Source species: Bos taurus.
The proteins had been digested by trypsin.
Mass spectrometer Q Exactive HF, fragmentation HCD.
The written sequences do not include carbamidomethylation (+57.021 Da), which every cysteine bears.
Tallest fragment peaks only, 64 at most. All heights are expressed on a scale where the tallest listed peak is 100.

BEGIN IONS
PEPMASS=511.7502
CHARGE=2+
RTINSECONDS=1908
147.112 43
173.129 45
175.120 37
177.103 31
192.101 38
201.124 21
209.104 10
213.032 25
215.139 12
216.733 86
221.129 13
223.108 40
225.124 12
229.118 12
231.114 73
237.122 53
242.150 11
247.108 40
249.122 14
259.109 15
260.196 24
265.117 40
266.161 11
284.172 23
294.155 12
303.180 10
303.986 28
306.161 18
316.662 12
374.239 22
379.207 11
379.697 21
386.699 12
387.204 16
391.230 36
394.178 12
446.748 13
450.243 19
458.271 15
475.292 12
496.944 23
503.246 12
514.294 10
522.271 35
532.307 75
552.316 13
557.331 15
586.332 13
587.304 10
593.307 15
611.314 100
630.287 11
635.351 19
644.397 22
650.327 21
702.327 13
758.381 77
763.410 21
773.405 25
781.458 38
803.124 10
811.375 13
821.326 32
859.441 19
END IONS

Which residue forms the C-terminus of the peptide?
K = lysine.

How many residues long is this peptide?
8 amino acid residues.

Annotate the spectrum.
- y(1), 147.112
- y(2), 284.172
- y(5), 611.314
- y(5)++, 306.161
- y(6), 758.381
- y(6)++, 379.697
- b(2), 265.117
- y(2)-H2O, 266.161
- y(4)-NH3++, 249.122
- y(5)-H2O, 593.307
- b(2)-H2O, 247.108
- b(3)-H2O, 394.178
- a(2), 237.122

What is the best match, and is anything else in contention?
YTFPTEHK (99%)
Probably co-isolated: LQHAAELIK [z=2] - b(2) 242.150, y(2) 260.196, b(3) 379.207, b(4) 450.243, y(6) 644.397, b(6) 650.327, b(7) 763.410, y(7) 781.458